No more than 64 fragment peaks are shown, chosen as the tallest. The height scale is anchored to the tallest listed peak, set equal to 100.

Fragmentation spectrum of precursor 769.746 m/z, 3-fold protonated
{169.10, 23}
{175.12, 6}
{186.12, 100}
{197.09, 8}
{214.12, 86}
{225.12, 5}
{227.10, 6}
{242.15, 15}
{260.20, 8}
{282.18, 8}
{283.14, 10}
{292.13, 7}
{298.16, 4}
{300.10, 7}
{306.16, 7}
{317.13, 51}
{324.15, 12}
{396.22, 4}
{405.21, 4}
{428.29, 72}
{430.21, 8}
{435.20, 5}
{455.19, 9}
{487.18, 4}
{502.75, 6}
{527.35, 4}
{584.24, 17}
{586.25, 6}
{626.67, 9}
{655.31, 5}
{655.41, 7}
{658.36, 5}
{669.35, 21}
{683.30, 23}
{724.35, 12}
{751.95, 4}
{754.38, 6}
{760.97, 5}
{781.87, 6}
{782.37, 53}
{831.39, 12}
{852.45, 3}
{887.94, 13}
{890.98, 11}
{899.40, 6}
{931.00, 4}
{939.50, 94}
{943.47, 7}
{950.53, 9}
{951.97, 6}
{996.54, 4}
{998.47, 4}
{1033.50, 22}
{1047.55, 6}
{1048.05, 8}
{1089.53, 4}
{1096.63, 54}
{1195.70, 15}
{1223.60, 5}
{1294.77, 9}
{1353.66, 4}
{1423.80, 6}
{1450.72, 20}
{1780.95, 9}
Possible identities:
1. NVCLPPEMEVVPTKDQVPALK (prob. 0.99)
Theoretical neutral mass: 2306.2014 Da
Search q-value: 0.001
Fragment matches: [(260.20, "y(2)"), (428.29, "y(4)"), (527.35, "y(5)"), (655.41, "y(6)"), (1096.63, "y(10)"), (1195.70, "y(11)"), (1294.77, "y(12)"), (1423.80, "y(13)"), (1780.95, "y(16)"), (890.98, "y(16)^2+"), (939.50, "y(17)^2+"), (1047.55, "y(19)^2+"), (214.12, "b(2)"), (317.13, "b(3)"), (430.21, "b(4)"), (197.09, "b(2)-17"), (300.10, "b(3)-17"), (186.12, "a(2)"), (169.10, "int(PA)"), (227.10, "int(PE)"), (282.18, "int(PAL)"), (324.15, "int(PPE)"), (396.22, "int(QVPA)"), (455.19, "int(PPEM)"), (487.18, "int(PEME)"), (584.24, "int(PPEME)"), (586.25, "int(PEMEV)"), (669.35, "int(PTKDQV)"), (683.30, "int(PPEMEV)"), (1048.05, "y(19)^2+ iso1")]

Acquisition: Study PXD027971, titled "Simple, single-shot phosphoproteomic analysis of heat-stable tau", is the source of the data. Species in the dataset: Macaca mulatta and Rattus norvegicus. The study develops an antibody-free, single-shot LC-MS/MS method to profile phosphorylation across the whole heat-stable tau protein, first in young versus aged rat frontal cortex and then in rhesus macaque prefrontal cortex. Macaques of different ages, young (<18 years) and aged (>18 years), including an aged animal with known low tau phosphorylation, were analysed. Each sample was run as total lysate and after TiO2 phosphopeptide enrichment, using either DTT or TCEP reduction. Conditions of this sample: material: dorsolateral prefrontal cortex; time: 28.6 years of age; age group: aged; extract: heat-stable fraction, total lysate (unenriched). Peptides were produced with trypsin as the protease. Instrument for these spectra: Q Exactive.